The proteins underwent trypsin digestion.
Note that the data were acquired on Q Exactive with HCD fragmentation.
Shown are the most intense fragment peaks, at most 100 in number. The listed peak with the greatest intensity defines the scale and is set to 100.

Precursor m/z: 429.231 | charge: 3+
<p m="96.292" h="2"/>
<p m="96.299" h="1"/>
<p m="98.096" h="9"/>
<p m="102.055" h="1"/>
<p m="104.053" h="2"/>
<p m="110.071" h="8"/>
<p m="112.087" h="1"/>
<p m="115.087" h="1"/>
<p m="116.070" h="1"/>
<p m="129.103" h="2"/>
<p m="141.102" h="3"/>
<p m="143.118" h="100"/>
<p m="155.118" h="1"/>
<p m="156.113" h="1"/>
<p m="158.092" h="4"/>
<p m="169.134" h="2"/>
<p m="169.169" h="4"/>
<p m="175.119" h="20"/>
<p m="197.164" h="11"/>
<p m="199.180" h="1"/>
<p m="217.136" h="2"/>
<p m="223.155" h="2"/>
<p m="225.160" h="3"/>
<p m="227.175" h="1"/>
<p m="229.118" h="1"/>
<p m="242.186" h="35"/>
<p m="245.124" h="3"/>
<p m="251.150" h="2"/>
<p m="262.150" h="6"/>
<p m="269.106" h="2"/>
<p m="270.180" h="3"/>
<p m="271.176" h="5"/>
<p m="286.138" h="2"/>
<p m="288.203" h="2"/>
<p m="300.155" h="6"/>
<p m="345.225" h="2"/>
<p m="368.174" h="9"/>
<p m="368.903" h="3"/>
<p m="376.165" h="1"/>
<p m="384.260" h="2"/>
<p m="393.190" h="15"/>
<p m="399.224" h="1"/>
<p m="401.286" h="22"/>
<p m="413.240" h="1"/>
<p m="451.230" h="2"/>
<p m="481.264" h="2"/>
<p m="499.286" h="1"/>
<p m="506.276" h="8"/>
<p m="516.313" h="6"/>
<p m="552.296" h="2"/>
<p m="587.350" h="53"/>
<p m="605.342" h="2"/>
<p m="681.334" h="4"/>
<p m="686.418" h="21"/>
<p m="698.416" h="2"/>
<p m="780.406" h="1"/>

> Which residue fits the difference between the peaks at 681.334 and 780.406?
Observed difference: 99.072. Matching residue: valine (V). Residue mass: 99.068.

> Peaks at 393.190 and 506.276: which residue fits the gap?
The difference is 113.086, which corresponds to leucine or isoleucine (L/I), residue mass 113.084.

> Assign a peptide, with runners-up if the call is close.
VMHIAEVLMSR
P(correct): 99%

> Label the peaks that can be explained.
175.119 is y1, 393.190 is y3, 368.174 is b3, 506.276 is y4, 110.071 is imm(H), 300.155 is AEV internal, 262.150 is y2, 681.334 is b6, 158.092 is y1-NH3, 245.124 is y2-NH3, 104.053 is imm(M), 552.296 is b5, 605.342 is y5, 451.230 is HIAE internal, 102.055 is imm(E), 376.165 is y3-NH3, 413.240 is IAEV internal, 780.406 is b7, 112.087 is imm(R-NH3)

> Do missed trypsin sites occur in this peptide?
No, none.

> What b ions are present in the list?
b3, b5, b6 and b7.

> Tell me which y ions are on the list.
y1, y2, y3, y4 and y5.

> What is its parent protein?
Uncharacterized protein YkgE (ykgE, P77252), residues 229 to 239.